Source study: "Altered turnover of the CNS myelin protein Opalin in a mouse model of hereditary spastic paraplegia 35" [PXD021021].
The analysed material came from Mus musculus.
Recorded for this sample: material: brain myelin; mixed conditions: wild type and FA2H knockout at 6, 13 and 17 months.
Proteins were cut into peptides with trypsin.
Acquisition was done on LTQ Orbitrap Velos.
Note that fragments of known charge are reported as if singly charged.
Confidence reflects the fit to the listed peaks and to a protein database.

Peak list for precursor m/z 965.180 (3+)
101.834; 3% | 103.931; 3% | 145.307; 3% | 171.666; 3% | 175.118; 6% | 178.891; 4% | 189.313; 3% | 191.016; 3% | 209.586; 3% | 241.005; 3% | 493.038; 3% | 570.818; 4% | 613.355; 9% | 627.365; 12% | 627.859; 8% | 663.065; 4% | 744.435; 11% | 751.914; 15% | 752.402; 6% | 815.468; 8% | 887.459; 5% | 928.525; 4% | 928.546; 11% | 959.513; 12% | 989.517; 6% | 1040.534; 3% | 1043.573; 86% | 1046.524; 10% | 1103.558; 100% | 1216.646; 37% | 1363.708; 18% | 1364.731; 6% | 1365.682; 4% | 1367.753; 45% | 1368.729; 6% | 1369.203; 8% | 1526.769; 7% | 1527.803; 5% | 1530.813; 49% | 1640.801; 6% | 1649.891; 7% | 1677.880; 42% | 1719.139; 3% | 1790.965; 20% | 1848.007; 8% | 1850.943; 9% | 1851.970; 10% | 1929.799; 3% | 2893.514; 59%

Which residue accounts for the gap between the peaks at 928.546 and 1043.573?
The observed gap, 115.027, agrees with the residue mass of aspartate (D), 115.027.

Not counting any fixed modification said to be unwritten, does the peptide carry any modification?
Yes, it carries a TMT 6/10/11-plex tag on the N-terminus, a TMT 6/10/11-plex tag on K2 and propionamide on C14.

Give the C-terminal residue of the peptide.
Arginine (R).

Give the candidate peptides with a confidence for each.
1. [TMT6plex]-EK[TMT6plex]PDDPLNYFIGGC[Propionamide]AGGLTLGAR (prob. 0.99)

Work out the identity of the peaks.
ion	m/z
y1	175.118
y8	744.435
y9	815.468
y10	989.517
y11	1046.524
y12	1103.558
y13	1216.646
y14	1363.708
y15	1526.769
y16	1640.801
y18	1850.943
b4	928.546
b5	1043.573
b6^2	570.818
b7^2	627.365
b8	1367.753
b9	1530.813
b10	1677.880
b11	1790.965
b12	1848.007
y6-17	613.355
a10	1649.891
precursor-17^3	959.513
precursor	2893.514

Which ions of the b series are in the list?
b4, b5, b6, b7, b8, b9, b10, b11 and b12.

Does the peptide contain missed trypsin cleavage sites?
No missed sites.